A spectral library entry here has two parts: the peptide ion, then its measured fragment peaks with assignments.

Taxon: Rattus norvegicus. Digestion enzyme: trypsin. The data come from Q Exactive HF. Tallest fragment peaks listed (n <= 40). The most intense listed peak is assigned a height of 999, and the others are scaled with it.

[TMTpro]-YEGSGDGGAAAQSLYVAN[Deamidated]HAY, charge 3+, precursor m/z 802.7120
110.071 393 Imm-H
112.050 223
136.062 202
136.076 275 Imm-Y
138.055 130
152.057 605
175.119 118
200.103 101 int AQ
204.087 127
253.093 97 int N[Deamidated]H
274.092 140
305.214 122 intact tag
324.130 103 int AN[Deamidated]H
390.177 214 y3
451.320 227
468.279 274 b1
476.720 170
505.205 107 y4
576.240 201 y5
585.273 118
597.319 361 b2
654.340 305 b3
657.298 104
675.310 174 y6
741.373 181 b4
780.384 117 b5-H2O
798.393 92 b5
838.372 140 y7
895.412 187 b6-H2O
913.420 244 b6
970.443 269 b7
1009.454 299 b8-H2O
1027.464 999 b8
1038.487 333 y9
1098.504 512 b9
1149.521 145 y10-NH3
1169.537 214 b10
1237.585 167 y11
1240.579 95 b11
1506.727 577
ID confidence: almost certain

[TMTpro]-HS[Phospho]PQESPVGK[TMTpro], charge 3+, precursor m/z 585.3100
110.071 186 Imm-H
112.050 458
136.062 322
152.057 676
169.133 295
199.108 126
226.118 114 int PQ
227.102 138
230.170 192
305.214 301 intact tag
388.288 191
442.273 214 b1
451.319 433 y1
508.341 999 y2
511.294 668 b2-H3PO4
552.368 145
580.352 277
607.409 436 y3
608.347 180 b3-H3PO4
609.272 117 b2
623.404 211
625.373 255
704.462 929 y4
708.411 184
723.350 228
736.406 541 b4-H3PO4
752.446 115
791.494 248 y5
806.387 196 a4
834.383 255 b4
837.452 110
865.448 316 b5-H3PO4
934.468 336
952.479 253 b6-H3PO4
1010.601 154
1014.612 376
1032.445 163 b6-H2O
1170.733 469
1321.762 130
1392.796 128
ID confidence: almost certain

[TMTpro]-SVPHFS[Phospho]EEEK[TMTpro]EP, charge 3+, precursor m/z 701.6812
110.071 485 Imm-H
112.050 160
120.081 220 Imm-F
136.062 178
152.057 553
175.119 100
207.124 96 int PH-CO
230.170 165
235.119 146 int PH
294.687 80
305.214 203 intact tag
388.287 229
392.246 232 b1
451.319 525
473.304 79 b2-H2O
491.314 999 b2
562.351 120 int EK[TMTpro]
564.403 113
588.367 85 b3
677.414 174 y3
691.393 88 int EEK[TMTpro]
697.431 232 a4
725.426 825 b4
806.456 97 y4
872.495 95 b5
941.516 220 b6-H3PO4
1018.502 118
1042.566 87
1070.559 224 b7-H3PO4
1133.564 106 y7-H3PO4
1165.569 123
1199.602 149 b8-H3PO4
1280.638 97 y8-H3PO4
1328.642 127 b9-H3PO4
1514.746 169 y10-H3PO4
1732.863 320
1759.948 116
1847.924 159
1889.987 329 b11-H3PO4
2005.047 219
ID confidence: almost certain

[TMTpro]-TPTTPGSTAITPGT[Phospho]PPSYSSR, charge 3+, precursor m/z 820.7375
155.081 80 int PG
181.097 35
224.103 58 int PGS-H2O
238.118 60
242.113 56 int PGS
307.140 140
325.150 96
336.095 73 int PGT[Phospho]
349.183 37 y3
396.187 38
406.262 206 b1
414.198 44 int PGSTA
451.319 35
599.278 36 y5
604.362 102 b3
661.382 48
669.389 34
677.415 39 a4
687.399 212 b4-H2O
696.330 141 y6
705.409 615 b4
776.356 45 y7-NH3
793.383 999 y7
859.482 117 b6
876.419 179 y8-H3PO4
933.440 69 y9-H3PO4
946.514 46 b7
1011.541 47
1029.552 63 b8-H2O
1030.493 333 y10-H3PO4
1048.500 65
1082.579 63
1100.589 77 b9-H2O
1113.530 45
1118.600 103 b9
1128.470 168 y10
1131.542 123 y11-H3PO4
1231.684 40 b10
1244.626 55 y12-H3PO4
1332.731 40 b11
ID confidence: almost certain

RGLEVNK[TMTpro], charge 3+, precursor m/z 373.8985
112.087 16 Imm-R-NH3
157.108 28
167.081 27
175.119 28
183.112 119
194.647 54
197.103 36 b2-NH3
214.130 61 b2
230.170 50
230.663 74
255.163 38
282.192 18
287.006 20
288.005 32
299.218 204 a3
305.214 265 intact tag
310.187 20 b3-NH3
326.229 17
327.213 373 b3
356.095 43
358.066 46
387.198 29
388.287 104
411.235 58
428.261 442 a4
438.244 38 b4-H2O
439.229 39 b4-NH3
451.319 340 y1
456.256 999 b4
482.308 26
502.330 32
506.325 45
509.319 77
527.329 156 a5
537.313 38 b5-H2O
548.335 138 y2-NH3
555.323 124 b5
565.362 230 y2
576.330 55
579.324 36
ID confidence: almost certain

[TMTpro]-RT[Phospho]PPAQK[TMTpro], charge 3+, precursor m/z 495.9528
212.150 40
230.170 41
231.161 77 b1++
258.682 48
305.214 68 intact tag
307.671 92
384.218 41
388.287 47
389.234 45
402.246 39
451.319 162 y1
527.326 115
534.368 125
544.352 999 b2-H3PO4
562.352 52 y2-NH3
579.378 104 y2
596.383 73
642.329 171 b2
650.415 124 y3
684.384 71
688.398 47
689.402 111
747.468 302 y4
844.520 708 y5
955.563 60
1067.591 77
1073.618 54
1075.619 52
1077.629 88
1209.701 44
1214.720 53
1227.728 236
1231.741 450
1244.737 167
1249.754 321
1275.743 46
1329.721 48
1387.865 208
1405.876 414
1485.843 70 precursor
ID confidence: almost certain